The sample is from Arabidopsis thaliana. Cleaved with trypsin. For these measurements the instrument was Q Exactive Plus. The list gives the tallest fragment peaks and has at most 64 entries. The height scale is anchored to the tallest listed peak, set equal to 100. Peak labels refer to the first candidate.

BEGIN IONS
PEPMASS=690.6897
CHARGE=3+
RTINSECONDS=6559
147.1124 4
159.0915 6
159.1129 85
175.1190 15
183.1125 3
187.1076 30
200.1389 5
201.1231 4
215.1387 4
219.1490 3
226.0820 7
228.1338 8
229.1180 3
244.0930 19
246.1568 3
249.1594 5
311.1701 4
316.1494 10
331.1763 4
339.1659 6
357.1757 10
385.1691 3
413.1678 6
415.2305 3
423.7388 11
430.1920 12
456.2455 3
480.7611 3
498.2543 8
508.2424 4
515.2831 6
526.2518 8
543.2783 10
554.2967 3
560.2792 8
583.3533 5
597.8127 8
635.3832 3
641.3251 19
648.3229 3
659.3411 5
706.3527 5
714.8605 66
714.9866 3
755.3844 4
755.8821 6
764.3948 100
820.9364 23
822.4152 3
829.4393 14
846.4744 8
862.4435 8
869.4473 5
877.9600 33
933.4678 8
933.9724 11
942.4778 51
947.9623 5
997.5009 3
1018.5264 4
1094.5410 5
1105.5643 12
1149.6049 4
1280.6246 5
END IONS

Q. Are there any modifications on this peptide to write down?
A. No, none.

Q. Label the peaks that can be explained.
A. {"a2": 159.1129, "y1": 175.1190, "b2": 187.1076, "internal-NI-CO": 200.1389, "internal-VE-CO": 201.1231, "internal-EN-H2O": 226.0820, "internal-NI": 228.1338, "internal-VE": 229.1180, "internal-EN": 244.0930, "b3": 316.1494, "internal-ENI-H2O": 339.1659, "internal-ENI": 357.1757, "b4-NH3": 413.1678, "y7-NH3(2+)": 415.2305, "y7(2+)": 423.7388, "b4": 430.1920, "internal-VENI": 456.2455, "y8(2+)": 480.7611, "a5": 515.2831, "b5-NH3": 526.2518, "b5": 543.2783, "y9(2+)": 554.2967, "y10(2+)": 597.8127, "y11(2+)": 641.3251, "y12-NH3(2+)": 706.3527, "y12(2+)": 714.8605, "y13-H2O(2+)": 755.3844, "y13-NH3(2+)": 755.8821, "y13(2+)": 764.3948, "y14(2+)": 820.9364, "y7-NH3": 829.4393, "y7": 846.4744, "y15-NH3(2+)": 869.4473, "y15(2+)": 877.9600, "y16-H2O(2+)": 933.4678, "y16-NH3(2+)": 933.9724, "y16(2+)": 942.4778}

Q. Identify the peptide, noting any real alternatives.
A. SVENIVFSSFNPPPSHRR (very strong)

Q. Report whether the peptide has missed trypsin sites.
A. 1, after R17.

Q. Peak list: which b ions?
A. b2, b3, b4 and b5.